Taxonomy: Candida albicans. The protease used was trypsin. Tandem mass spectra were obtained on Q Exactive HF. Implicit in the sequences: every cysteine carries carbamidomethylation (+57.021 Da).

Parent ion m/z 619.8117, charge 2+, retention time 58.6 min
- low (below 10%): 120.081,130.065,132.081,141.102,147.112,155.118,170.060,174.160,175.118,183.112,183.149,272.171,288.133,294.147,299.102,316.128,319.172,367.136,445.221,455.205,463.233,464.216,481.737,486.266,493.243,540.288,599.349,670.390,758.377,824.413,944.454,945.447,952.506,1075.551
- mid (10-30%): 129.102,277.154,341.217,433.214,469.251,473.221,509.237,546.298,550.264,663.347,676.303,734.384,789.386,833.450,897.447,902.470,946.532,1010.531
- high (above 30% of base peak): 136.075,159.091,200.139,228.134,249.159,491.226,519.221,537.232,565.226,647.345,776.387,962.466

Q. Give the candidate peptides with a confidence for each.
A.
  YLWETLNSGR [99%]

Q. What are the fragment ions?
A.
m/z 136.075: imm Y
m/z 159.091: imm W
m/z 175.118: y1
m/z 200.139: int. LN-CO
m/z 228.134: int. LN
m/z 249.159: a2
m/z 277.154: b2
m/z 288.133: int. WE-CO
m/z 316.128: int. WE
m/z 319.172: y3
m/z 433.214: y4
m/z 445.221: b3-H2O
m/z 463.233: b3
m/z 473.221: y8-NH3++
m/z 481.737: y8++
m/z 546.298: y5
m/z 647.345: y6
m/z 758.377: y7-H2O
m/z 776.387: y7
m/z 944.454: y8-H2O
m/z 945.447: y8-NH3
m/z 962.466: y8
m/z 1075.551: y9

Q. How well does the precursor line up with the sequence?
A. The computed m/z is 619.8118; the error is therefore -0.2 ppm.